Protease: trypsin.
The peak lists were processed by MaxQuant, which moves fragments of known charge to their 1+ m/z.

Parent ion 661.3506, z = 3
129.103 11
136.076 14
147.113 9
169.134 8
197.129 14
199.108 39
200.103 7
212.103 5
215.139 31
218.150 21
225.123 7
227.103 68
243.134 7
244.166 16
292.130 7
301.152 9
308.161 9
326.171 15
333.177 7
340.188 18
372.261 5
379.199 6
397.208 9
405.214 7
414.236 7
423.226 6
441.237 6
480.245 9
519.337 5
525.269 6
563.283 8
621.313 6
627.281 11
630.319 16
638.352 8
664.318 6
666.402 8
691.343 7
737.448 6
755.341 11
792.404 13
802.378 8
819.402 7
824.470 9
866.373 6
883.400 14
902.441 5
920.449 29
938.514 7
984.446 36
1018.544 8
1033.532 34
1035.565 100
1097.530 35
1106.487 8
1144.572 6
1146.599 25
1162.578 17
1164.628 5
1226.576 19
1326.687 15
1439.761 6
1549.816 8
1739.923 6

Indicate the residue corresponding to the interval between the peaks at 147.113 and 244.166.
gap=97.053; residue=proline (P); residue mass=97.053

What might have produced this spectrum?
ELTAQLYQPNSAFFKPK (prob. 0.99)

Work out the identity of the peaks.
mz,ion
147.113,y1
244.166,y2
372.261,y3
666.402,y5
824.470,y7
938.514,y8
1035.565,y9
1326.687,y11
1439.761,y12
1739.923,y15
243.134,b2
129.103,y1-H2O
1018.544,y9-NH3
1146.599,y10-NH3
1549.816,y13-H2O
225.123,b2-H2O
326.171,b3-H2O
397.208,b4-H2O
525.269,b5-H2O
638.352,b6-H2O
215.139,a2
301.152,internal TAQ
405.214,internal QLY
414.236,internal LTAQ
136.076,imm Y

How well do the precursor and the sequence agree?
The calculated value is m/z 661.3509, and the resulting error is -0.5 ppm.

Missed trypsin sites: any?
No missed sites.

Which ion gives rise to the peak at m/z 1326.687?
m/z 1326.687, ion y11, the last 11 residues (YQPNSAFFKPK), charge 1+.

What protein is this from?
Acyl-CoA synthetase family member 3, mitochondrial (LOC113494291, A0A7E5VJJ2, Trichoplusia ni), residues 191 to 207.